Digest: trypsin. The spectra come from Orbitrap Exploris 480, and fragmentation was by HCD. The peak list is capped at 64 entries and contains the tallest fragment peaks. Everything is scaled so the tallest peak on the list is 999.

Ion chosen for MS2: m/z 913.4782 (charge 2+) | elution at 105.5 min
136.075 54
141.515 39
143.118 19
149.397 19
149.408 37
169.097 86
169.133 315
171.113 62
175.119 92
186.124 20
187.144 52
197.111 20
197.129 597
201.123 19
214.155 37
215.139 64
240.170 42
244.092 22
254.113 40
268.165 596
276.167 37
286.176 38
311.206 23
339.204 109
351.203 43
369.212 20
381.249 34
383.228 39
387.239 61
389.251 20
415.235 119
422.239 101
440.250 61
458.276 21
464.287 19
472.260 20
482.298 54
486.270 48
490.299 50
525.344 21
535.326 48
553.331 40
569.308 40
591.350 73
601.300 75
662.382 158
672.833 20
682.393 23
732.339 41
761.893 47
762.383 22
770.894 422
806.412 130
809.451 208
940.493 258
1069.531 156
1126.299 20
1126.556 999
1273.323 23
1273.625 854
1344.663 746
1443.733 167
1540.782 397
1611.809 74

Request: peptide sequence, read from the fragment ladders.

Precursor neutral mass is 1824.942 Da (m/z 913.4782, charge state 2+).

y ladder from the C-terminus, baseline water + proton = 19.018:
y1 175.119: +156.101 = R
y2 276.167: +101.048 = T
y3 389.251: +113.084 = L/I
y4 490.299: +101.048 = T
y5 591.350: +101.051 = T
y6 662.382: +71.032 = A
y7 809.451: +147.069 = F
y8 940.493: +131.042 = M
y9 1069.531: +129.038 = E
y10 1126.556: +57.025 = G
y11 1273.625: +147.069 = F
y12 1344.663: +71.038 = A
y13 1443.733: +99.070 = V
y14 1540.782: +97.049 = P
y15 1611.809: +71.027 = A
From the last y ion to the whole peptide (MH+): 214.14 = perhaps L/I + T (order unknown)

b-ion ladder, read starting at the N-terminus, from a single proton (1.007):
b2 215.139: +214.132 = perhaps L/I + T (order unknown)
b3 286.176: +71.037 = A
b4 383.228: +97.052 = P
b5 482.298: +99.070 = V
b6 553.331: +71.033 = A

Sequence with mass gaps: (214.132 Da)APVAFGEMFATTLTR. L stands for leucine or isoleucine, which have the same mass.

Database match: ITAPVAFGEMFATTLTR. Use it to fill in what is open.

IT accounts for the 214.132 gap (calc. 214.132).
Total: 1824.944 Da calculated, 1824.942 Da from the precursor.

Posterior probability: 0.99
Annotated peaks: 175.119 [y1]; 276.167 [y2]; 389.251 [y3]; 490.299 [y4]; 591.350 [y5]; 662.382 [y6]; 809.451 [y7]; 940.493 [y8]; 1069.531 [y9]; 1126.556 [y10]; 1273.625 [y11]; 1344.663 [y12]; 672.833 [y12++]; 1443.733 [y13]; 1540.782 [y14]; 770.894 [y14++]; 1611.809 [y15]; 806.412 [y15++]; 215.139 [b2]; 286.176 [b3]; 383.228 [b4]; 482.298 [b5]; 553.331 [b6]; 761.893 [y14-H2O++]; 762.383 [y14-NH3++]; 197.129 [b2-H2O]; 268.165 [b3-H2O]; 464.287 [b5-H2O]; 535.326 [b6-H2O]; 682.393 [b7-H2O]; 187.144 [a2]; 143.118 [internal VA-CO]; 169.097 [internal AP]; 171.113 [internal VA]; 339.204 [internal APVA]; 369.212 [internal TAPV]; 415.235 [internal PVAF]; 601.300 [internal PVAFGE]